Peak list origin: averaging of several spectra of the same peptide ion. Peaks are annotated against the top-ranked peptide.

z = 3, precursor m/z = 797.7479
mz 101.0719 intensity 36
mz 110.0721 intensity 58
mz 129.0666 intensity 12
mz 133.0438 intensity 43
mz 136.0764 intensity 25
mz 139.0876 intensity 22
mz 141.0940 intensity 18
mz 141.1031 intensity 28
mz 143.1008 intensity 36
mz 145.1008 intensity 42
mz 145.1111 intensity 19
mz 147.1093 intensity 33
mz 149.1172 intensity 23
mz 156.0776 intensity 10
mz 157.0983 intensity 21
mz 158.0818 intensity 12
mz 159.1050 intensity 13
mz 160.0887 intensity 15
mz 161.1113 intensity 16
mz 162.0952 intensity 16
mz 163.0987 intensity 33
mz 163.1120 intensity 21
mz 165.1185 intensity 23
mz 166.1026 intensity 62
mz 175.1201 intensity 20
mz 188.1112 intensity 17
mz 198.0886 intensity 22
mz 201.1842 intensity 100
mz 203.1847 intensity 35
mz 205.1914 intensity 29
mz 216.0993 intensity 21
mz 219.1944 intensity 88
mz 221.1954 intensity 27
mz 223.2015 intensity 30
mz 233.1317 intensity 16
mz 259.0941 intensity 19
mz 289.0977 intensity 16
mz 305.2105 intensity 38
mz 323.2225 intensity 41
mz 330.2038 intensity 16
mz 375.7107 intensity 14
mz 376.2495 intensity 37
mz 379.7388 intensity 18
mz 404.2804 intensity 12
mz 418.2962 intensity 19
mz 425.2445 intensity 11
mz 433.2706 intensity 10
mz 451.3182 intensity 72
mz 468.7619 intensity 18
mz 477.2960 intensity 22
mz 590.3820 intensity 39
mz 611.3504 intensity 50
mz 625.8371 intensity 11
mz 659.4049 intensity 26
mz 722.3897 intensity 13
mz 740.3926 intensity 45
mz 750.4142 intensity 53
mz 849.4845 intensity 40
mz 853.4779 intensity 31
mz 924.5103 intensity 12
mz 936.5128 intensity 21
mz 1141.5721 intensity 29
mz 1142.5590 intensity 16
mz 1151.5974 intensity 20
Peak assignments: 101.0719 = Imm-Q | 133.0438 = Imm-C(cam) | 289.0977 = internal GC[+57.0215]A | 305.2105 = tag ion | 376.2495 = b1 | 451.3182 = y1 | 477.2960 = b2 | 590.3820 = b3 | 611.3504 = y2 | 722.3897 = y3-H2O | 740.3926 = y3 | 750.4142 = b4 | 849.4845 = b5 | 853.4779 = y4 | 924.5103 = y5 | 936.5128 = b6 | 1141.5721 = y7 | 1142.5590 = y7 13C | 1151.5974 = b8
Best candidate: [+304.2054]-ATLC[+57.0215]VSSQVGC[+57.0215]ALEC[+57.0215]K[+304.2054]
Confidence: very strong
PTMs: an iTRAQ 8-plex tag on the N-terminus, carbamidomethylation on C4, carbamidomethylation on C11, carbamidomethylation on C15 and an iTRAQ 8-plex tag on K16
Formula: C85[13C]14H171N27[15N]2O32S3
Monoisotopic mass: 2390.2217 Da
Bonds covered: 13 of 15
Protein match: Dual-specificity RNA methyltransferase RlmN (rlmN, P36979)
Protein's organism: Escherichia coli
Order taken from the database: S7-Q8, G10-C11

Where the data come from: This one is from Escherichia coli. MS/MS fragmentation: HCD.